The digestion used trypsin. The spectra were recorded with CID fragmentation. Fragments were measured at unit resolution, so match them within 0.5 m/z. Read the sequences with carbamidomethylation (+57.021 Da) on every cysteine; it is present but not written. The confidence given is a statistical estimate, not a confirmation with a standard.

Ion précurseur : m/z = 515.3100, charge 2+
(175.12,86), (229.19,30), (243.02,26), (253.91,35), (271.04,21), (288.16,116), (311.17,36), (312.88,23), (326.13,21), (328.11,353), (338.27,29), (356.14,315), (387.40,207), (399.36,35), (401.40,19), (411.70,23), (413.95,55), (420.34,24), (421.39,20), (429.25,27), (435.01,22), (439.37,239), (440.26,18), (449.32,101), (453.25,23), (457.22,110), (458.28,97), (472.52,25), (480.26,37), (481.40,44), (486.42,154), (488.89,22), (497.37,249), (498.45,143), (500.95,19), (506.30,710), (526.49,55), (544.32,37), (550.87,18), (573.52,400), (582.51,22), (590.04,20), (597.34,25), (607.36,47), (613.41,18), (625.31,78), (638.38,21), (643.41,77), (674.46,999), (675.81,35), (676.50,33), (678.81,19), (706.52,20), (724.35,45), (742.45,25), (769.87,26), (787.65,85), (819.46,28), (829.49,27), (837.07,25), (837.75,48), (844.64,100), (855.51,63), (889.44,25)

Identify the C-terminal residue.
Arginine [R].

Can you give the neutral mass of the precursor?
The calculation (m/z − 1.00728) × 2 returns 1028.605 Da.

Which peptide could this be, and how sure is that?
GGAGLTSVVLR
Conf.: very strong

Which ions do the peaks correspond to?
175.12: y1
288.16: y2
387.40: y3
486.42: y4
573.52: y5
674.46: y6
787.65: y7
844.64: y8
243.02: b4
356.14: b5
457.22: b6
544.32: b7
643.41: b8
742.45: b9
855.51: b10
449.32: y9-H2O²⁺
338.27: b5-H2O
439.37: b6-H2O
625.31: b8-H2O
724.35: b9-H2O
506.30: precursor-H2O²⁺
440.26: b6-H2O isotope

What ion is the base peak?
m/z 674.46 is y6: the last 6 residues (TSVVLR), charge 1+.